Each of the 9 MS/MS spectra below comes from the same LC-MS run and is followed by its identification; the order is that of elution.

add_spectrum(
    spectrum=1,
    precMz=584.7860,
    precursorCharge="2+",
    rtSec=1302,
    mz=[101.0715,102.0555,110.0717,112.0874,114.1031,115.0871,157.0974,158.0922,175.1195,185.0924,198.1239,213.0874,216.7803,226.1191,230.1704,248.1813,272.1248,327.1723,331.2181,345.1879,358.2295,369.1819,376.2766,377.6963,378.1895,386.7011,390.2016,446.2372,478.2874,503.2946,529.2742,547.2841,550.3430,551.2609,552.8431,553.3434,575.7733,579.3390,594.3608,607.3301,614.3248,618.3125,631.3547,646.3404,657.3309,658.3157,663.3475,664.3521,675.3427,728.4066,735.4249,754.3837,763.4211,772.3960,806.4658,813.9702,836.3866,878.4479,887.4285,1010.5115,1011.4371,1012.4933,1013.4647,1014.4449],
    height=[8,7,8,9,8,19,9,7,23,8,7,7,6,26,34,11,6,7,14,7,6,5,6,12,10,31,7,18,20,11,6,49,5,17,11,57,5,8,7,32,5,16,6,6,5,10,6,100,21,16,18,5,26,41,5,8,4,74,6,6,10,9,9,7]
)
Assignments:
175.1195 → y1 +R
551.2609 → y5
390.2016 → b1 +(tmt)-C(cam)
618.3125 → b3 +LD
836.3866 → b5 +MS
158.0922 → y1-17
112.0874 → imm(R-17)
230.1704 → tag ion
ID: (tmt)-C(cam)LDMSASR, 90%

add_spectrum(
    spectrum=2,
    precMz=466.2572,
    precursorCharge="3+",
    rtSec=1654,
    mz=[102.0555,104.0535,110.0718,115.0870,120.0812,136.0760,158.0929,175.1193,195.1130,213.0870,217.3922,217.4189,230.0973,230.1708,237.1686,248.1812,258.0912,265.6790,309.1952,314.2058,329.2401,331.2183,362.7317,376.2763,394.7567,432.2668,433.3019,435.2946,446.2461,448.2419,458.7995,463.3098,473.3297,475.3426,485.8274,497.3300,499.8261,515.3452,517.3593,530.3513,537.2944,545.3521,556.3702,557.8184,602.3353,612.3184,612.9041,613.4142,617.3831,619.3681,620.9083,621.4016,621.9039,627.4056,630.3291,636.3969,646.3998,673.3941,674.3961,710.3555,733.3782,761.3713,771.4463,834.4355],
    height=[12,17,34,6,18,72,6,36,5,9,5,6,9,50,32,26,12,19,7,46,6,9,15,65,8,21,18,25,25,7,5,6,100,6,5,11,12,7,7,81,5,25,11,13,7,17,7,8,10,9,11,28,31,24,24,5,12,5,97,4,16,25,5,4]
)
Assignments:
376.2763 → y1 +K(tmt)
473.3297 → y2 +P
237.1686 → y2^2+
636.3969 → y3 +Y
331.2183 → b1 +(tmt)-T
446.2461 → b2 +D
630.3291 → b4 +PS
761.3713 → b5 +M
619.3681 → y3-17
612.3184 → b4-18
602.3353 → a4
733.3782 → a5
104.0535 → imm(M)
136.0760 → imm(Y)
230.1708 → tag ion
ID: (tmt)-TDPSMYPK(tmt), 99%
Likely co-fragmented peptide: (tmt)-TTIEPPPGK(tmt), 3+, precursor 466.62. Ions: b2 432.2668, y3 530.3513, b3 545.3521, y4 627.4056, b4 674.3961, b5 771.4463

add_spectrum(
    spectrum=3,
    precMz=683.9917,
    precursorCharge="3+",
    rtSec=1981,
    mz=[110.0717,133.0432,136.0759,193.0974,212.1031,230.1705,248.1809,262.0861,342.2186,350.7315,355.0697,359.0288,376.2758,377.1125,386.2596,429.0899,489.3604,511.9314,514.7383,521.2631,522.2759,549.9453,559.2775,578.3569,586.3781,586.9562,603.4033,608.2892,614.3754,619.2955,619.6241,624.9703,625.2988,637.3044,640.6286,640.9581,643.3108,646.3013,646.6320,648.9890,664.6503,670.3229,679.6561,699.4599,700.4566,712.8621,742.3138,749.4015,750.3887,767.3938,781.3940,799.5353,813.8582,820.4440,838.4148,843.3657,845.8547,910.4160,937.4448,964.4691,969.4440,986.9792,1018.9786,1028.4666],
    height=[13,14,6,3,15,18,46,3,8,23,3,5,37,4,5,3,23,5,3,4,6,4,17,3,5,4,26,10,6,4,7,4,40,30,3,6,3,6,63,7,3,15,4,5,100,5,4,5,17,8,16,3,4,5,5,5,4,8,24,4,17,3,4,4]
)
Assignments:
742.3138 → y6
843.3657 → y7 +T
522.2759 → b2 +(tmt)-EY
749.4015 → b4 +IN
820.4440 → b5 +A
110.0717 → imm(H)
136.0759 → imm(Y)
230.1705 → tag ion
ID: (tmt)-EYINAYSHTMSEYGR, 90%

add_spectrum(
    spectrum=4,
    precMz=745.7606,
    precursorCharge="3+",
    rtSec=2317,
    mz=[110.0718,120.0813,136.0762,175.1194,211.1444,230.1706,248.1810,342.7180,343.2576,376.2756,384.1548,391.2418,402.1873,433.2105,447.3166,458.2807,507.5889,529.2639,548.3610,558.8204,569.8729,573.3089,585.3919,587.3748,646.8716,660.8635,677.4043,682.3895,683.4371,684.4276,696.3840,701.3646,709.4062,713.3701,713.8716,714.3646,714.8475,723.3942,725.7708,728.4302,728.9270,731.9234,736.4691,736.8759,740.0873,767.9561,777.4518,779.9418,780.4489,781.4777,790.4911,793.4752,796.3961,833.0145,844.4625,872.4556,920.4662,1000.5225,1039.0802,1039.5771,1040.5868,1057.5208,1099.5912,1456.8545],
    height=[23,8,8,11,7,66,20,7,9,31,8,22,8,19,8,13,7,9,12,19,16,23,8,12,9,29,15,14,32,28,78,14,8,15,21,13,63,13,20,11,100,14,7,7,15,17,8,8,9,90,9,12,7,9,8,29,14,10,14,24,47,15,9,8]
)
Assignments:
376.2756 → y1 +K(tmt)
447.3166 → y2 +A
548.3610 → y3 +T
677.4043 → y4 +E
790.4911 → y5 +L
767.9561 → y9^2+
458.2807 → b2 +(tmt)-DL
701.3646 → b4 +QD
723.3942 → b8^2+
779.9418 → b9^2+ +L
844.4625 → b10^2+ +E
740.0873 → parent-17^3+
230.1706 → tag ion
780.4489 → b9^2+ 13C
ID: (tmt)-DLQDK(tmt)NC(cam)LLETAK(tmt), 90%
Likely co-fragmented peptide: (tmt)-IDDIADGAVK(tmt)PPPNK(tmt), 3+, precursor 746.44. Ions: b3 573.3089, y3 587.3748, y4 684.4276, y5 781.4777, b6 872.4556, b8 1000.5225, b9 1099.5912

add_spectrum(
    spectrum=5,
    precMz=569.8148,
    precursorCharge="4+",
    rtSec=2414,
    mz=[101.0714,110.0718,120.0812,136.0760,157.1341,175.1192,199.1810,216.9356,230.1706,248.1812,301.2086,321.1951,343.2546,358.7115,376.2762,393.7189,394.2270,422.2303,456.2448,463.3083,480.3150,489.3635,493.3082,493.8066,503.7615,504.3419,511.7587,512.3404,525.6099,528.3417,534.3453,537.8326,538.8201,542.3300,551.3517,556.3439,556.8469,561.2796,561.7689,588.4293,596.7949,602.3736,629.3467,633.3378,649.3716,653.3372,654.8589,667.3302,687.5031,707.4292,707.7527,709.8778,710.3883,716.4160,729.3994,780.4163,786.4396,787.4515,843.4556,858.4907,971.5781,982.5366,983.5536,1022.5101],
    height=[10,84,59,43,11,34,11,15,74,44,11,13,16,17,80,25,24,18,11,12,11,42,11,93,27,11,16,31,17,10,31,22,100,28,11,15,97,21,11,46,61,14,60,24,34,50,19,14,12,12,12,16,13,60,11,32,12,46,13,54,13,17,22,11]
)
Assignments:
376.2762 → y1 +K(tmt)
534.3453 → y3 +GT
649.3716 → y4 +D
786.4396 → y5 +H
393.7189 → y5^2+
843.4556 → y6 +G
422.2303 → y6^2+
503.7615 → y7^2+ +Y
561.2796 → y8^2+ +D
596.7949 → y9^2+ +A
653.3372 → y10^2+ +I
709.8778 → y11^2+ +L
343.2546 → b1 +(tmt)-I
602.3736 → b4 +AST
716.4160 → b6 +GG
787.4515 → b7 +A
858.4907 → b8 +A
971.5781 → b9 +L
110.0718 → imm(H)
136.0760 → imm(Y)
230.1706 → tag ion
ID: (tmt)-IASTGGAALIADYGHDGTK(tmt), 99%

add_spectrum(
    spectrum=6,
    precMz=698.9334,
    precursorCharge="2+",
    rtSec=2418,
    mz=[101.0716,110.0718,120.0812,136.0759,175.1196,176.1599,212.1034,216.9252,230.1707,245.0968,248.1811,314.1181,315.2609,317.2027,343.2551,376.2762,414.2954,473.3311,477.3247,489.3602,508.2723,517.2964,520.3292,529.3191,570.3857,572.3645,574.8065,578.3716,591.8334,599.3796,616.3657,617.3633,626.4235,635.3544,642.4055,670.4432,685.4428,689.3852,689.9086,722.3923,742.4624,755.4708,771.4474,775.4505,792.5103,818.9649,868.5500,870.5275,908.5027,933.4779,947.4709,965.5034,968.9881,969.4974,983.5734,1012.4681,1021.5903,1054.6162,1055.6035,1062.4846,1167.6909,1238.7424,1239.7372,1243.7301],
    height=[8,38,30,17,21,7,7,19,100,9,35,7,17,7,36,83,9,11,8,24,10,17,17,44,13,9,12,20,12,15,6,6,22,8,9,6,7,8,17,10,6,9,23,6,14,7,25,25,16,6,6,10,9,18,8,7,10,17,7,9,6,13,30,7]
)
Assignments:
376.2762 → y1 +K(tmt)
489.3602 → y2 +L
626.4235 → y3 +H
755.4708 → y4 +E
868.5500 → y5 +L
983.5734 → y6 +D
1054.6162 → y7 +A
343.2551 → b1 +(tmt)-I
414.2954 → b2 +A
529.3191 → b3 +D
642.4055 → b4 +L
771.4474 → b5 +E
908.5027 → b6 +H
1021.5903 → b7 +L
315.2609 → a1
110.0718 → imm(H)
230.1707 → tag ion
ID: (tmt)-IADLEHLK(tmt), 99%

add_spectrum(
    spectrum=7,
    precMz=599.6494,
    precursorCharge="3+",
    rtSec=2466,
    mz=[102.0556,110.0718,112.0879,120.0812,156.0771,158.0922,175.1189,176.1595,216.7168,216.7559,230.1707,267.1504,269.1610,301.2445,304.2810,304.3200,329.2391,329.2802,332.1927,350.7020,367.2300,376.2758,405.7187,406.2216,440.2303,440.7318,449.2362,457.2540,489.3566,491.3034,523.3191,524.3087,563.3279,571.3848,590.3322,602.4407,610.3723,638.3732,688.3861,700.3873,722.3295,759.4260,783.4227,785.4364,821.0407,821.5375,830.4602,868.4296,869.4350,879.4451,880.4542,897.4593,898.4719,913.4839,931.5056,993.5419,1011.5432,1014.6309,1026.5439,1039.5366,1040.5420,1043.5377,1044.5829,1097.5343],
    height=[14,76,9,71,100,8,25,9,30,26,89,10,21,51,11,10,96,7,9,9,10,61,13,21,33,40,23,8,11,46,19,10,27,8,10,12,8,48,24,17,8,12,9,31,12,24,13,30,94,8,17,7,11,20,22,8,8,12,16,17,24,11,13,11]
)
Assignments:
175.1189 → y1 +R
563.3279 → y4 +IFQ
700.3873 → y5 +H
350.7020 → y5^2+
524.3087 → b2 +(tmt)-FF
783.4227 → b5 +TTG
1097.5343 → b8 +ENA
158.0922 → y1-17
868.4296 → y7-17
102.0556 → imm(E)
110.0718 → imm(H)
112.0879 → imm(R-17)
120.0812 → imm(F)
230.1707 → tag ion
ID: (tmt)-FFTTGENAHIFQR, 90%

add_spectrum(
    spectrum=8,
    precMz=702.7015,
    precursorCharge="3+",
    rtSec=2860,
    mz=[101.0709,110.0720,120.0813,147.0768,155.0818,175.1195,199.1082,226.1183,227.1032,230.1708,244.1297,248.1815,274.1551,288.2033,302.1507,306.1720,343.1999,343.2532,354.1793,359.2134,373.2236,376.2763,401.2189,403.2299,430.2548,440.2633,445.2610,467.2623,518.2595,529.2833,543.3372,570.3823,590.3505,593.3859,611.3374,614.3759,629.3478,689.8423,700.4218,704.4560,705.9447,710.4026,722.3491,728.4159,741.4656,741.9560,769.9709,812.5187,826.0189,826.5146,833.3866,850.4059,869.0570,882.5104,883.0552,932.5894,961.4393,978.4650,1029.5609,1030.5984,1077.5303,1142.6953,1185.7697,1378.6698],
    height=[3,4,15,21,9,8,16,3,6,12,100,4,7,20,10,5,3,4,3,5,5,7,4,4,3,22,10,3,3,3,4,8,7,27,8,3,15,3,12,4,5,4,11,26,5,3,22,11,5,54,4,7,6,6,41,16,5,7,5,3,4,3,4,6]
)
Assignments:
175.1195 → y1 +R
288.2033 → y2 +L
403.2299 → y3 +D
518.2595 → y4 +D
722.3491 → y6 +GF
850.4059 → y7 +Q
978.4650 → y8 +Q
1077.5303 → y9 +V
1378.6698 → y12 +PGF
689.8423 → y12^2+
445.2610 → b2 +(tmt)-SQ
629.3478 → b4 +PS
728.4159 → b5 +V
1029.5609 → b8 +PGF
833.3866 → y7-17
961.4393 → y8-17
611.3374 → b4-18
710.4026 → b5-18
700.4218 → a5
302.1507 → internal PGF
401.2189 → internal VPGF
101.0709 → imm(Q)
120.0813 → imm(F)
230.1708 → tag ion
ID: (tmt)-SQPSVPGFVQQGFDDLR, 99%

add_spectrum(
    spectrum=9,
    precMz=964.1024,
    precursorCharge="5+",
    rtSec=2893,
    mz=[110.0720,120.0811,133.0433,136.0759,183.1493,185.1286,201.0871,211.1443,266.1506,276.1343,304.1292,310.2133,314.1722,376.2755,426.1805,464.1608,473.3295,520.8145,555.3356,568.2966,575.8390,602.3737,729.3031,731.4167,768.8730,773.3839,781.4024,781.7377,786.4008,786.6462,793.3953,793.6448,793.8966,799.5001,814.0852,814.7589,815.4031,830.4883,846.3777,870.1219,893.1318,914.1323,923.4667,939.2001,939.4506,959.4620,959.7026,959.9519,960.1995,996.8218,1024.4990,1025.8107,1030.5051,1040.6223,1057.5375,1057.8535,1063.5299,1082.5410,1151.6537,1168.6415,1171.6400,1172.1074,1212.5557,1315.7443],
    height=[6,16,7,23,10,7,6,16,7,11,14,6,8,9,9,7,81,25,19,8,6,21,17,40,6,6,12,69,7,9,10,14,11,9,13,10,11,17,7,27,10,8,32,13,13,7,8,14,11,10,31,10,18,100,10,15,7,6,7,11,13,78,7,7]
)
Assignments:
376.2755 → y1 +K(tmt)
473.3295 → y2 +P
602.3737 → y3 +E
731.4167 → y4 +E
830.4883 → y5 +V
1040.6223 → y7 +PL
520.8145 → y7^2+
1315.7443 → y9 +FQ
1172.1074 → b14^2+
781.7377 → b14^3+
814.0852 → b15^3+ +P
870.1219 → b17^3+ +PA
923.4667 → b18^3+ +C(cam)
996.8218 → b20^3+ +YG
1030.5051 → b21^3+ +T
1063.5299 → b22^3+ +V
1151.6537 → y8-17
575.8390 → y8-18^2+
183.1493 → internal PL-28
185.1286 → internal LA
201.0871 → internal EA
211.1443 → internal PL
266.1506 → internal PPA
276.1343 → internal FQ
310.2133 → internal PLV
314.1722 → internal LAE
426.1805 → internal PPAC(cam)
568.2966 → internal PLVEE
120.0811 → imm(F)
133.0433 → imm(C(cam))
136.0759 → imm(Y)
ID: (tmt)-K(tmt)YEATLEK(tmt)C(cam)C(cam)AEGDPPAC(cam)YGTVLAEFQPLVEEPK(tmt), 90%

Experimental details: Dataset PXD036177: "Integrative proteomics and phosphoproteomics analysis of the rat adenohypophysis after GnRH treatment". The origin of the sample is Rattus norvegicus. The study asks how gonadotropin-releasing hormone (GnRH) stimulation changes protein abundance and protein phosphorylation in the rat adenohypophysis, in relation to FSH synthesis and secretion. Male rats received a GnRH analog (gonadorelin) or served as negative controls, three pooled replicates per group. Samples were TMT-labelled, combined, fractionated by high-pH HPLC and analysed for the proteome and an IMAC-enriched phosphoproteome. Sample details: material: adenohypophysis; multiplexed conditions: negative control and GnRH (gonadorelin) treated. Proteolysis was carried out with trypsin. MS/MS on Q Exactive HF, fragmentation by HCD.